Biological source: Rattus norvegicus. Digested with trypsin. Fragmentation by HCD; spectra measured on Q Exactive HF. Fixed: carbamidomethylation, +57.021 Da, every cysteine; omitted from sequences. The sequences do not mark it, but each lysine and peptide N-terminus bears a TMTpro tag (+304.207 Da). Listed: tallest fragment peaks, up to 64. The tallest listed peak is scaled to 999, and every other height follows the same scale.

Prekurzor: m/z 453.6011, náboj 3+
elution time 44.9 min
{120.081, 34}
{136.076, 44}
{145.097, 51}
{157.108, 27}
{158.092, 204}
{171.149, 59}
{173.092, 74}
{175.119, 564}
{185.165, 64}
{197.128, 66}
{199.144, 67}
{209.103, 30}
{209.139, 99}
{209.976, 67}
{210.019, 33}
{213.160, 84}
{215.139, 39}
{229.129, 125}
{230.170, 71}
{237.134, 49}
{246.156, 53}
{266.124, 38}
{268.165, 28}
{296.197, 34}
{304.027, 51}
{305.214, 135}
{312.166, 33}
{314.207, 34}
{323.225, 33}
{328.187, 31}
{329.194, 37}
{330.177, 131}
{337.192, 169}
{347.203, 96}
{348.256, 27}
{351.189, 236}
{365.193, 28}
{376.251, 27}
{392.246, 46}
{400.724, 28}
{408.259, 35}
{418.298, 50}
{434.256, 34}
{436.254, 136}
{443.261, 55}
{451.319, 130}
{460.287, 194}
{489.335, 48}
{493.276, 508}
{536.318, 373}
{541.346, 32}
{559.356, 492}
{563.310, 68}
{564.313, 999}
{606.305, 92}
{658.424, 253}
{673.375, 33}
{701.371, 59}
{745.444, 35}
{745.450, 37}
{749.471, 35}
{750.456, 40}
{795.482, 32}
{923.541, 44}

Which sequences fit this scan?
MGAHVVLTAR [almost certain]

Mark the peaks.
564.313	b3
175.119	y1
493.276	b2
559.356	y5
536.318	a3
658.424	y6
351.189	b4(2+)
158.092	y1-17
460.287	y4
436.254	b1
305.214	whole tag
330.177	y3-17
229.129	y2-17
209.139	int HV-28
347.203	y3
213.160	int VL
173.092	int TA
199.144	int VV
197.128	int LT-18
185.165	int VL-28
171.149	int VV-28
701.371	b4
443.261	y4-17
246.156	y2
145.097	int TA-28
237.134	int HV
923.541	y9
215.139	int LT
266.124	int GAH
329.194	y3-18
408.259	a1
296.197	int VLT-18
314.207	int VLT
673.375	a4
541.346	y5-18
795.482	y7
209.103	int AH
365.193	int GAHV
400.724	b5(2+)
157.108	y1-18

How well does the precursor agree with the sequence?
The error is -0.7 ppm, given a calculated m/z of 453.6014.